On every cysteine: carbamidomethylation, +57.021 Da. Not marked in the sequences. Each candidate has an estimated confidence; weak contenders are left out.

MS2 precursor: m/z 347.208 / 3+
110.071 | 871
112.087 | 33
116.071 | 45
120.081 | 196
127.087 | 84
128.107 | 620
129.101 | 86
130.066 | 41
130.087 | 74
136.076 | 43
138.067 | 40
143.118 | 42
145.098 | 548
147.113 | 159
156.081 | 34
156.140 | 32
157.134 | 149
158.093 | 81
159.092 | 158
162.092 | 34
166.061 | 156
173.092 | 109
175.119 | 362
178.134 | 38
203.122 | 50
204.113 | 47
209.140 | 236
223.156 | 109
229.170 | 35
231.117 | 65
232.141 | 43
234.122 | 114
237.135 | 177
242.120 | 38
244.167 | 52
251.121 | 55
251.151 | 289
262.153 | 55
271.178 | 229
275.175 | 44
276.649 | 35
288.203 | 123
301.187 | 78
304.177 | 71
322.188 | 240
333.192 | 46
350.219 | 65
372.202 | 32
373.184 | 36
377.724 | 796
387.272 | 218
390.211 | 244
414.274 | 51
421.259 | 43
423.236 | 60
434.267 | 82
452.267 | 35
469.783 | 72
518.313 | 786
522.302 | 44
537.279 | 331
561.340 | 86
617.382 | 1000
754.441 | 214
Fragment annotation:
175.119	y1
288.203	y2
387.272	y3
518.313	y4
617.382	y5
754.441	y6
377.724	y6++
434.267	y7++
469.783	y8++
173.092	b2
423.236	b4
522.302	b5
158.093	y1-NH3
271.178	y2-NH3
145.098	a2
203.122	int VM-CO
209.140	int HV-CO
223.156	int LH-CO
231.117	int VM
237.135	int HV
251.151	int LH
322.188	int ALH
350.219	int LHV
421.259	int ALHV
110.071	imm(H)
112.087	imm(R-NH3)
Putative peptide: TALHVMVLR
Probability correct: 0.99
Other contenders: nothing close
Formula: C46H82N14O11S
Theoretical neutral mass: 1038.6008 Da
Matched intensity: 66%
Bonds covered: 8 of 8
From protein: phospholipase A2 (A0A8R1WNI2)
Position in protein: 315-323
Organism: Bombyx mori
Measured neutral mass: 1038.602 Da
Order not shown by the fragments: none

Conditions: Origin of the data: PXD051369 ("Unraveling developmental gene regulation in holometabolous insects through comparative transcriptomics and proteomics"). Organism(s): Bombyx mori. The sample: material: whole animal; time: pupa, day 3 post-pupation; stage: pupa. Digestion: trypsin. Which instrument and fragmentation? Orbitrap Exploris 480 and HCD.